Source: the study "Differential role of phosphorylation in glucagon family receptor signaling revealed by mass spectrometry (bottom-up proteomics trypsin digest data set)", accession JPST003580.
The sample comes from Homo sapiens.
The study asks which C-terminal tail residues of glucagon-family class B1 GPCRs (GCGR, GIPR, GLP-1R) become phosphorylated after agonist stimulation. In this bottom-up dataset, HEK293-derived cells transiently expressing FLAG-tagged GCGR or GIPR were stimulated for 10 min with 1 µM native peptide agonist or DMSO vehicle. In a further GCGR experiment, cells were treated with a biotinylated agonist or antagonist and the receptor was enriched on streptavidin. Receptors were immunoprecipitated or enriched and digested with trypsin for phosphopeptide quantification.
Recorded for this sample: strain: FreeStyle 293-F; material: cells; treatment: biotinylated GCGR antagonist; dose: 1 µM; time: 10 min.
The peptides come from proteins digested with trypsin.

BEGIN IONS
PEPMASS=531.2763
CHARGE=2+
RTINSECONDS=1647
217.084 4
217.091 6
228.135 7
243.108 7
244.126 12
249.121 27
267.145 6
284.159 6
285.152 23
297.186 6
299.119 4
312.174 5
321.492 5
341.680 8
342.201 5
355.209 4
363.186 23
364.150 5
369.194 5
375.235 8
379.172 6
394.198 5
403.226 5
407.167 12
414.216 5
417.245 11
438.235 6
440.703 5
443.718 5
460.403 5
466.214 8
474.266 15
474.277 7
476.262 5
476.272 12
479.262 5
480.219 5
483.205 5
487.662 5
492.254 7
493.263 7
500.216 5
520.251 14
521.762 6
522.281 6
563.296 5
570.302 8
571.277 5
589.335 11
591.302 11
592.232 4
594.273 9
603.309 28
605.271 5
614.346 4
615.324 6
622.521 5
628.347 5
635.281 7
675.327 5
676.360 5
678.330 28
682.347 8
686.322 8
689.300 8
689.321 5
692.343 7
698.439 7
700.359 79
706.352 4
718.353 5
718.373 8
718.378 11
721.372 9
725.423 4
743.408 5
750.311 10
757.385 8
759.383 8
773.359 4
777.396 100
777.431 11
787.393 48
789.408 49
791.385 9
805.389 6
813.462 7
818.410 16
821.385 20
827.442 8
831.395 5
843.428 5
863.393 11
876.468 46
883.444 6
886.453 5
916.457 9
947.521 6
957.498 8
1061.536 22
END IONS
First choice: NAVVSDLSEK (confidence 99%)
Modifications: none
Calculated mass: 1060.5401 Da
Error: -1.9 ppm
Share of listed intensity explained: 25%
Bonds covered: 7 of 9
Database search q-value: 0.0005
Protein's organism: Homo sapiens
Neutral mass: 1060.538 Da
Fragment ions:
* 777.396 = y7
* 876.468 = y8
* 678.330 = y6
* 285.152 = b3
* 363.186 = y3
* 476.272 = y4
* 591.302 = y5
* 759.383 = y7-18
* 682.347 = b7-17
* 947.521 = y9
* 522.281 = precursor-18(2+)
* 267.145 = b3-18